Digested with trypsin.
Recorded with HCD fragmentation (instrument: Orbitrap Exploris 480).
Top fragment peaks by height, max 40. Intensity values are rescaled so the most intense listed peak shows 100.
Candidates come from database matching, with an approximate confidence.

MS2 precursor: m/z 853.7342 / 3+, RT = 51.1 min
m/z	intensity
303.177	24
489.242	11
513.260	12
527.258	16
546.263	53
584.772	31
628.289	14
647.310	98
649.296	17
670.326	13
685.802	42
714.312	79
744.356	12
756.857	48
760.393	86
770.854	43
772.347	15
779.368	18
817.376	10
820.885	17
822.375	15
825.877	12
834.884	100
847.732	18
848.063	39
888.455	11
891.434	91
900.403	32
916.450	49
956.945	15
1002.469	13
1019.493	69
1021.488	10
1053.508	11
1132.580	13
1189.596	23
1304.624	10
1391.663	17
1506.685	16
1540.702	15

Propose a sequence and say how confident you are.
VDDYRPAVHDSDGLQMLTGGEQR 99%

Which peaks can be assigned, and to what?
{"y2": 303.177, "y4": 489.242, "y5": 546.263, "y6": 647.310, "y7": 760.393, "y8": 891.434, "y9": 1019.493, "y10": 1132.580, "y11": 1189.596, "y12": 1304.624, "y13": 1391.663, "y14": 1506.685, "y15(2+)": 822.375, "b5": 649.296, "b7": 817.376, "b8": 916.450, "b9": 1053.508, "b9(2+)": 527.258, "b10(2+)": 584.772, "b11(2+)": 628.289, "b12(2+)": 685.802, "b13(2+)": 714.312, "b14": 1540.702, "b14(2+)": 770.854, "b15(2+)": 834.884, "b16(2+)": 900.403, "b17(2+)": 956.945, "y9-NH3": 1002.469, "b15-H2O(2+)": 825.877, "a8": 888.455, "parent-H2O(3+)": 847.732, "parent-NH3(3+)": 848.063}